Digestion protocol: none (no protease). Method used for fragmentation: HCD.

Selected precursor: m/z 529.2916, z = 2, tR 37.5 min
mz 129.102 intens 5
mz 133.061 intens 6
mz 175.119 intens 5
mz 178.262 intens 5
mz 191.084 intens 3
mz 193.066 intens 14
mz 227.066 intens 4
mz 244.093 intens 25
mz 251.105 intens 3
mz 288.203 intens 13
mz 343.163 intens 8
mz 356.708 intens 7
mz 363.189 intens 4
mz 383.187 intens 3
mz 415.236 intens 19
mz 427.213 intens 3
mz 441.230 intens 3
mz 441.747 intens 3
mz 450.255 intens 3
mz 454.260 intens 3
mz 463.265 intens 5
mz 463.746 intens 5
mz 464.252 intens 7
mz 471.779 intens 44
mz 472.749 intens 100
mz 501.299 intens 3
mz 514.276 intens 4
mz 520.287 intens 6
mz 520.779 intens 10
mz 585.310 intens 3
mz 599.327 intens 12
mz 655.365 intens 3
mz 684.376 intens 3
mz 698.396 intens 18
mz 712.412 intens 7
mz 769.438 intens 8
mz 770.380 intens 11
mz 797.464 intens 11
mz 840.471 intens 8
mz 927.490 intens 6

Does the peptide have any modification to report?
No, none.

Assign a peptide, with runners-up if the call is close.
DQVVGRDRL
Assignment confidence: secure, 99%

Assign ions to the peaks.
b2-NH3: 227.066
b2: 244.093
y2: 288.203
b3: 343.163
y8-NH3++: 463.265
b8++: 463.746
y8++: 471.779
precursor-H2O++: 520.287
precursor-NH3++: 520.779
y5-NH3: 599.327
y6-NH3: 698.396
b7: 770.380
y7-NH3: 797.464

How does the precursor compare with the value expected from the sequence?
Compared with the calculated m/z (529.2911), the error amounts to +1.0 ppm.

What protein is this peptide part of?
Cytochrome P450 1B1 (CYP1B1, Q16678), residues 361 to 369.

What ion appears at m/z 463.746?
The peak at m/z 463.746 is b8++: the first 8 residues (DQVVGRDR), charge 2+.